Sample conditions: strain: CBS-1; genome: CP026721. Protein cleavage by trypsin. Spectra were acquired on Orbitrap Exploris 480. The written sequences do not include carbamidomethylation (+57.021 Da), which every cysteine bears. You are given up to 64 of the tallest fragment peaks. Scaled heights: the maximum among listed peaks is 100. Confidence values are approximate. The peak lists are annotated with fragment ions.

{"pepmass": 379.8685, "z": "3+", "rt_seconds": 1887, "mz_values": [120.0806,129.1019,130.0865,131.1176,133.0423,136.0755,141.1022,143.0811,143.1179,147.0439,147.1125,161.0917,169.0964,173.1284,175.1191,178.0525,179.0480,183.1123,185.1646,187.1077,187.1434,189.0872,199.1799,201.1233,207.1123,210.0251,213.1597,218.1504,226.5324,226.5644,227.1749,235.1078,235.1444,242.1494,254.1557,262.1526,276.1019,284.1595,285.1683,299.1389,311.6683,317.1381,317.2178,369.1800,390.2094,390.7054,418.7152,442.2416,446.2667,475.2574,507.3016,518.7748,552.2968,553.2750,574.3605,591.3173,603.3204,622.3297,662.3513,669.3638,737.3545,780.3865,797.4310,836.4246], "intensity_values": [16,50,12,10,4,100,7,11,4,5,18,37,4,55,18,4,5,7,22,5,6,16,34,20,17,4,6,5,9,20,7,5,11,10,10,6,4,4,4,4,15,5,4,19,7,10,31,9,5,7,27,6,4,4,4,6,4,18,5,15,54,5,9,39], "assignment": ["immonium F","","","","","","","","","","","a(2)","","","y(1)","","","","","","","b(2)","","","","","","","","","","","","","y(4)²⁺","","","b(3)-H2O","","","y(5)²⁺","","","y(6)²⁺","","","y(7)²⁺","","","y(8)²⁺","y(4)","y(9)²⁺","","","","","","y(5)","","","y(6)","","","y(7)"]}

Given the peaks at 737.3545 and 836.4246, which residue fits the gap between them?
The match is valine (V): gap 99.0701, residue mass 99.0684.

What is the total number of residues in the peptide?
It contains 10 residues.

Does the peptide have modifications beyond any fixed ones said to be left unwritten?
Modifications to report: none.

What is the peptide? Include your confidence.
TSIVDDKGFR (99%)

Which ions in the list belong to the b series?
b2.

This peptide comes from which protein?
Uncharacterized protein (CBS1_04960, A0ABX5QRW9), residues 292 to 301.

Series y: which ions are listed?
y1, y4, y5, y6, y7, y8 and y9.

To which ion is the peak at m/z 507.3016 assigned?
Identity of m/z 507.3016: y(4) - the last 4 residues (KGFR), charge 1+.